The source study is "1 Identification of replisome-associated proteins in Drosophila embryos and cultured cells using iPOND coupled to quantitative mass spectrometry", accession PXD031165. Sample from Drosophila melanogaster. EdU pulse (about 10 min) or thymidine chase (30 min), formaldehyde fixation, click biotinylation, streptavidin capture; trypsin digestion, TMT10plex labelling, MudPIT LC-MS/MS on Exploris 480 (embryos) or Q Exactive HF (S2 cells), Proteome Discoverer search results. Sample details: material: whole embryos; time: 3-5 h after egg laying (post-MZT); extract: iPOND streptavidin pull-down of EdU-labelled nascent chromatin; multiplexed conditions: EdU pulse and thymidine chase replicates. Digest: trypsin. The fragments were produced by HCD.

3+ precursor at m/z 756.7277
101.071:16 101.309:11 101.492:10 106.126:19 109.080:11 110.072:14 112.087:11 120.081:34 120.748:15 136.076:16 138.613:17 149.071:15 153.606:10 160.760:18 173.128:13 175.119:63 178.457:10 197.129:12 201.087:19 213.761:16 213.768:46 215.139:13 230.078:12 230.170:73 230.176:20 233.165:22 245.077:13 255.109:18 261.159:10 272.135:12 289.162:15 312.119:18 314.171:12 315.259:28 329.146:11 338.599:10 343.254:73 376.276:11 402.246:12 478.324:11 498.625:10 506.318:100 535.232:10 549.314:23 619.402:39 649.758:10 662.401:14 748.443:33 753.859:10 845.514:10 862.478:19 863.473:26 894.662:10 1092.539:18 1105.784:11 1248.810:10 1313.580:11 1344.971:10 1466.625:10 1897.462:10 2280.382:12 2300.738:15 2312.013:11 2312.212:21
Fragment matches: y1 175.119, y2 289.162, y3 402.246, y4 549.314, y5 662.401, y7 862.478, b1 343.254, b2 506.318, b3 619.402, b4 748.443, b5 863.473, b7 1092.539, y2-NH3 272.135, a1 315.259, a2 478.324, internal AE 201.087, internal DN 230.078, internal LF-CO 233.165, internal ED 245.077, internal LF 261.159, internal AEL 314.171, internal QAE 329.146, immonium Q 101.071, immonium R-NH3 112.087, immonium F 120.081, immonium Y 136.076, tag ion 230.170
Best hit: [+229.1629]-LYLEDNDSVQAELFINR
Certainty: 0.99
Modifications: a TMT 6/10/11-plex tag on the N-terminus; Elemental formula: C98[13C]4H159N24[15N]O33; Monoisotopic mass: 2267.1637 Da; Precursor mass error: -1.1 ppm; Cleavages seen: 12 of 16; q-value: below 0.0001; Source protein: COP9 signalosome complex subunit 4 (CSN4, Q9V345); Organism: Drosophila melanogaster; Measured neutral mass: 2267.161 Da